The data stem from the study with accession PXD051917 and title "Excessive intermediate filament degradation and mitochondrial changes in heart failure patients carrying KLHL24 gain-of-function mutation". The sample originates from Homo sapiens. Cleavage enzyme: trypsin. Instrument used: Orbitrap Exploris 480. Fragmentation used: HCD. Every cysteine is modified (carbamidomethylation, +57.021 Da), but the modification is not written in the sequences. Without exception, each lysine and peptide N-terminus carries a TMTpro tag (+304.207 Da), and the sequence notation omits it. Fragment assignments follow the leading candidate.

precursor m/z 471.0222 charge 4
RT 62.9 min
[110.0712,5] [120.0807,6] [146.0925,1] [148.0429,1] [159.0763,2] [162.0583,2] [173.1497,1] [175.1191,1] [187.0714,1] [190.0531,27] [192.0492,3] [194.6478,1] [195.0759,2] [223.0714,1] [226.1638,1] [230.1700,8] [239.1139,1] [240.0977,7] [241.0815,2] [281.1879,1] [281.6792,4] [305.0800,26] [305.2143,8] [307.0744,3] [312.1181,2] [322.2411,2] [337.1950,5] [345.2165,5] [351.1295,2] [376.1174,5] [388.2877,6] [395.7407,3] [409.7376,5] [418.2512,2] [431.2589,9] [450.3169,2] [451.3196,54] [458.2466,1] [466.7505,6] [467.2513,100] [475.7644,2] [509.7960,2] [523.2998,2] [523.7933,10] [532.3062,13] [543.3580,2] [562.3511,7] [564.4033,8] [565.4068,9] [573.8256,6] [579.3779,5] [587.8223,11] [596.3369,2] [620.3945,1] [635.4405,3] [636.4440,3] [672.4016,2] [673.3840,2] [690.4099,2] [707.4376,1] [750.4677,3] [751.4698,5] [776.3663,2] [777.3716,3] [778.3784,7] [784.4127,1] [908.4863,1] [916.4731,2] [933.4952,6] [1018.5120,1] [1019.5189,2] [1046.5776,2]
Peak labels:
| m/z | ion |
|---|---|
| 467.2513 | b5^2+ |
| 451.3196 | y1 |
| 532.3062 | y6^2+ |
| 587.8223 | b7^2+ |
| 523.7933 | b6^2+ |
| 305.2143 | whole tag |
| 562.3511 | y2-NH3 |
| 933.4952 | b5 |
| 579.3779 | y2 |
| 409.7376 | b4^2+ |
| 345.2165 | b3^2+ |
| 281.6792 | y2-NH3^2+ |
| 690.4099 | y3-NH3 |
| 916.4731 | b5-NH3 |
| 672.4016 | b3-NH3 |
| 523.2998 | y6-H2O^2+ |
| 543.3580 | b2-NH3 |
| 418.2512 | y4^2+ |
| 1046.5776 | b6 |
| 458.2466 | b5-H2O^2+ |
| 707.4376 | y3 |
| 226.1638 | y1^2+ |
ID: RVEEDIQQQK
How sure: 99%
Other contenders: -
Molecular formula: C68[13C]14H139N19[15N]4O26
Taxon: Homo sapiens